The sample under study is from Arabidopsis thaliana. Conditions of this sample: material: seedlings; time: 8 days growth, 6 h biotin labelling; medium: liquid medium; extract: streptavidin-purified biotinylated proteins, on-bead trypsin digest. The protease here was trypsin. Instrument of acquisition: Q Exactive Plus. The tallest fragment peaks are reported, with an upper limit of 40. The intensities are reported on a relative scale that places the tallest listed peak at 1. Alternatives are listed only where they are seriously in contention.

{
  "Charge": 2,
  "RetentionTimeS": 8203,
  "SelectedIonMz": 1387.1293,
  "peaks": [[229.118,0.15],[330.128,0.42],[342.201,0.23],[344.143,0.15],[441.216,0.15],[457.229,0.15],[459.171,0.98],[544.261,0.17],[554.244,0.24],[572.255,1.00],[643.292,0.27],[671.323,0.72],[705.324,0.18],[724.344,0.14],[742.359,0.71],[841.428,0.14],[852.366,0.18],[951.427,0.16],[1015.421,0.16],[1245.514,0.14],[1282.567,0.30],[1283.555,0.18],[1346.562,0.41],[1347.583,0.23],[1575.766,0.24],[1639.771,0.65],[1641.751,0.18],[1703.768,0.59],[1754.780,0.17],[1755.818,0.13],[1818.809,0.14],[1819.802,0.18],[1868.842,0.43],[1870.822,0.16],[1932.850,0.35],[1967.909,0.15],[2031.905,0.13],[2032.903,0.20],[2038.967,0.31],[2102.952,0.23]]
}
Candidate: DDVELVAVNDPFITTEYM[Oxidation]TYM[Oxidation]FK - confident
Theoretical neutral mass: 2772.2550 Da
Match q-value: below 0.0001
Neutral mass: 2772.244 Da
Marked peaks:
441.216,y3
705.324,y5
852.366,y6
1015.421,y7
1245.514,y9
1346.562,y10
1703.768,y13
1818.809,y14
1932.850,y15
2031.905,y16
2102.952,y17
330.128,b3
459.171,b4
572.255,b5
671.323,b6
742.359,b7
841.428,b8
951.427,y7-CH4SO
1282.567,y10-CH4SO
1639.771,y13-CH4SO
1868.842,y15-CH4SO
1967.909,y16-CH4SO
554.244,b5-H2O
724.344,b7-H2O
544.261,a5
229.118,VE internal
342.201,VEL internal
344.143,DVE internal
457.229,DVEL internal
1819.802,y14 isotope
2032.903,y16 isotope